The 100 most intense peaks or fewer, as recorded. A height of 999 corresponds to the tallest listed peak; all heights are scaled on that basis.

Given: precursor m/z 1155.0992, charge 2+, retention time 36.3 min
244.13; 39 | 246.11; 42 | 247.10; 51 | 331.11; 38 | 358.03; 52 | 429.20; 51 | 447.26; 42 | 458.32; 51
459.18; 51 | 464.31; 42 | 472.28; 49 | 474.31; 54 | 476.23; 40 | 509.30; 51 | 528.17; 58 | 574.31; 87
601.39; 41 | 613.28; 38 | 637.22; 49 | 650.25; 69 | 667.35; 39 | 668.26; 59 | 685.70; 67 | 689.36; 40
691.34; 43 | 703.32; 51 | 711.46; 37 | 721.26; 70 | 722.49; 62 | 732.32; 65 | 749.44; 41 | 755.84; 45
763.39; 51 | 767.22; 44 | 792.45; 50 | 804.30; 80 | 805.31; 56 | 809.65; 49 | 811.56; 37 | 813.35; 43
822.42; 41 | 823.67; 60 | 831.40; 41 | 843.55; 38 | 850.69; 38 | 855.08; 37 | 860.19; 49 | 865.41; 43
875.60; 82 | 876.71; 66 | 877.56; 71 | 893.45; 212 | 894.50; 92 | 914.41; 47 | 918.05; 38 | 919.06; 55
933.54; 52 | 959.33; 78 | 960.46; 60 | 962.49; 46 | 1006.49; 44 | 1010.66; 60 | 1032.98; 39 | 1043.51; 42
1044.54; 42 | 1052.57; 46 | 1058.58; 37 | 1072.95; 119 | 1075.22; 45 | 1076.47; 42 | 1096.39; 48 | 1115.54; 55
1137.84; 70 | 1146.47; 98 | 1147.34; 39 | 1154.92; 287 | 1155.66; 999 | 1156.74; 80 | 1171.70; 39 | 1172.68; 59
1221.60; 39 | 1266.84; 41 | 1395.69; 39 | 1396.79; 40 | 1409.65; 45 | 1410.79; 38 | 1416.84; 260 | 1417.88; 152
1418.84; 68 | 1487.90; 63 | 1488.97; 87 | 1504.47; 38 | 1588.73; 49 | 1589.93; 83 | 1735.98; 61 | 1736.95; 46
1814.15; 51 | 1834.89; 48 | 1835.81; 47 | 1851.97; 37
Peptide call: KQAMDFTAPYLENDQVIVVK
Conf.: 99%
Also possible: -
Modifications: none | Theoretical neutral mass: 2308.1773 Da | Mass error: +2.8 ppm | Backbone bonds with an ion: 9 of 19 | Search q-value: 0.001 | Observed mass: 2308.184 Da | Order taken from the database: K1-M4, P9-L11, N13-V16, I17-V18, V19-K20
Interpreted peaks:
| m/z | ion |
|---|---|
| 246.11 | y(2) |
| 458.32 | y(4) |
| 1043.51 | y(9) |
| 1416.84 | y(12) |
| 1487.90 | y(13) |
| 1735.98 | y(15) |
| 459.18 | b(4) |
| 574.31 | b(5) |
| 721.26 | b(6) |
| 822.42 | b(7) |
| 893.45 | b(8) |
| 1395.69 | b(12) |
| 1851.97 | b(16) |
| 703.32 | b(6)-H2O |
| 875.60 | b(8)-H2O |
| 1834.89 | b(16)-NH3 |
| 865.41 | a(8) |
| 962.49 | a(9) |
| 1146.47 | p-H2O^2 |
| 894.50 | b(8) isotope |
| 1396.79 | b(12) isotope |
| 1417.88 | y(12) isotope |
| 1736.95 | y(15) isotope |
| 1835.81 | b(16)-NH3 isotope |

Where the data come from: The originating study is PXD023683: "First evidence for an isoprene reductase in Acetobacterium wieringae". Proteins were subjected to digestion with trypsin. MS instrument: Orbitrap Fusion Lumos | fragmentation: HCD. Expect fragment mass errors of up to 0.5 m/z.